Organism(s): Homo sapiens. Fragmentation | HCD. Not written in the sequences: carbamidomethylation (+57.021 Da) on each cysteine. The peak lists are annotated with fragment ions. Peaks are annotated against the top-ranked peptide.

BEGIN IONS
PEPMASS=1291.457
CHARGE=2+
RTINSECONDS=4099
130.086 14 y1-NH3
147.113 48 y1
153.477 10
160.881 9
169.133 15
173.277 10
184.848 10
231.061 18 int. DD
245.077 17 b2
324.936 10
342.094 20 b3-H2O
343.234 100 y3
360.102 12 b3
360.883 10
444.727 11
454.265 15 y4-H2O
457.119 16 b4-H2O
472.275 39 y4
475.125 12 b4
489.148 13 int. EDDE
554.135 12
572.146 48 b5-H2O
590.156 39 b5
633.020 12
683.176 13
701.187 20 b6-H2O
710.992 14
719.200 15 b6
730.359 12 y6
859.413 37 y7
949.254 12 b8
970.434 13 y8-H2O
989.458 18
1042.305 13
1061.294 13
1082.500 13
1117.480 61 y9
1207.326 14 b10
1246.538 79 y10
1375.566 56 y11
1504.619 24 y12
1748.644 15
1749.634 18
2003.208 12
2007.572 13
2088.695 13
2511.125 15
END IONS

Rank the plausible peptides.
EDDDDEDDEEEEEEEEEEPVK
P(correct): 99%
Other possibilities: none in contention